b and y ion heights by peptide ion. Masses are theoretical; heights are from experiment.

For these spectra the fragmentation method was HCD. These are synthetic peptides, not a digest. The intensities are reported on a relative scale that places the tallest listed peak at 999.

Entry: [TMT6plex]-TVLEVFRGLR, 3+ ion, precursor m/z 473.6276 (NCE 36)
175.119:533 = y1
251.166:17 = y4^2
288.203:33 = y2
324.701:50 = y5^2
331.218:216 = b1
345.224:300 = y3
374.235:882 = y6^2
430.286:716 = b2
438.756:33 = y7^2
495.298:117 = y8^2
537.829:133 = b7^2
543.370:599 = b3
544.832:183 = y9^2
566.340:133 = b8^2
622.882:200 = b9^2
648.394:33 = y5
672.413:999 = b4
747.462:33 = y6
771.481:183 = b5
876.505:33 = y7
918.550:33 = b6
989.589:50 = y8
1088.657:33 = y9

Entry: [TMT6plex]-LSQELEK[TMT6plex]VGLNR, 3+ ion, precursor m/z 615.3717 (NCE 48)
175.119:999 = y1
289.162:120 = y2
343.254:589 = b1
402.246:50 = y3
430.286:410 = b2
458.301:90 = y6^2
459.267:300 = y4
522.822:40 = y7^2
558.345:619 = b3
579.364:70 = y8^2
643.890:140 = b7^2
687.387:569 = b4
693.424:50 = b8^2
721.935:60 = b9^2
751.430:60 = y11^2
800.472:170 = b5
915.594:30 = y6
929.514:170 = b6
1044.636:30 = y7
1286.772:50 = b7

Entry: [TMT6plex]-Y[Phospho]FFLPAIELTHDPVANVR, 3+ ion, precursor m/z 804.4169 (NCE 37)
175.119:120 = y1
454.241:60 = y8^2
459.267:50 = y4
473.200:80 = b1
504.765:40 = y9^2
558.336:20 = y5
620.268:110 = b2
655.389:999 = y6
766.415:20 = y14^2
767.337:330 = b3
770.416:200 = y7
878.931:50 = b12^2
880.421:689 = b4
907.474:160 = y8
977.474:30 = b5
1008.522:140 = y9
1048.511:220 = b6
1121.606:30 = y10
1161.595:40 = b7
1250.649:40 = y11
1290.637:30 = b8

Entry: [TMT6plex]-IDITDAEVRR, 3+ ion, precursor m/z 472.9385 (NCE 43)
166.114:10 = y2^2
175.119:539 = y1
215.648:340 = y3^2
280.169:20 = y4^2
315.688:519 = y5^2
331.220:30 = y2
343.254:140 = b1
373.201:30 = y6^2
423.725:40 = y7^2
430.288:40 = y3
458.281:999 = b2
480.267:90 = y8^2
537.781:40 = y9^2
559.331:20 = y4
571.365:140 = b3
621.848:10 = b9^2
630.368:70 = y5
745.395:10 = y6
787.440:180 = b5
846.443:20 = y7
858.477:20 = b6
959.527:10 = y8
987.520:20 = b7

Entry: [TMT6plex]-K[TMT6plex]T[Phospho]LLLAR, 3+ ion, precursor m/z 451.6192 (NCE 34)
175.119:999 = y1
246.156:150 = y2
294.218:729 = b1^2
359.240:290 = y3
384.725:539 = b2^2
441.267:210 = b3^2
472.324:490 = y4
497.809:529 = b4^2
554.351:290 = b5^2
585.408:999 = y5
589.869:200 = b6^2

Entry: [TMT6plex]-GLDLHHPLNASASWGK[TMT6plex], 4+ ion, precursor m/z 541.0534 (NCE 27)
310.192:100 = y3^2
353.708:40 = y4^2
376.276:180 = y1
383.226:30 = b5^2
409.566:50 = b9^3
433.245:40 = b10^3
433.297:999 = y2
451.756:70 = b6^2
462.256:40 = b11^3
485.935:10 = b12^3
500.282:20 = b7^2
514.946:40 = b13^3
515.303:90 = b3
556.824:50 = b8^2
613.846:100 = b9^2
619.377:200 = y3
628.387:10 = b4
649.364:130 = b10^2
692.880:100 = b11^2
706.409:90 = y4
728.399:170 = b12^2
765.446:50 = b5
771.915:230 = b13^2
777.446:10 = y5
902.505:50 = b6

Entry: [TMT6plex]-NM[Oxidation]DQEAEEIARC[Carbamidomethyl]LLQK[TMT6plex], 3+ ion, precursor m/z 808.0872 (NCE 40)
344.213:380 = b1
376.276:999 = y1
491.249:40 = b2
504.334:430 = y2
523.821:60 = y6^2
559.339:60 = y7^2
606.275:100 = b3
615.881:310 = y8^2
617.418:420 = y3
680.403:300 = y9^2
730.502:180 = y4
734.334:40 = b4
744.924:60 = y10^2
780.443:320 = y11^2
844.964:70 = y12^2
863.377:100 = b5
890.533:300 = y5
908.993:420 = y13^2
934.414:60 = b6
966.507:140 = y14^2
1063.456:50 = b7
1117.671:60 = y7
1192.499:100 = b8
1230.755:50 = y8
1359.798:40 = y9

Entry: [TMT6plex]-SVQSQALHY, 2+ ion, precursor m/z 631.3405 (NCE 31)
182.081:20 = y1
317.202:30 = b1
319.140:589 = y2
416.271:40 = b2
432.224:50 = y3
503.261:30 = y4
540.804:260 = b8^2
544.329:110 = b3
759.420:230 = b5
830.457:739 = b6
943.541:999 = b7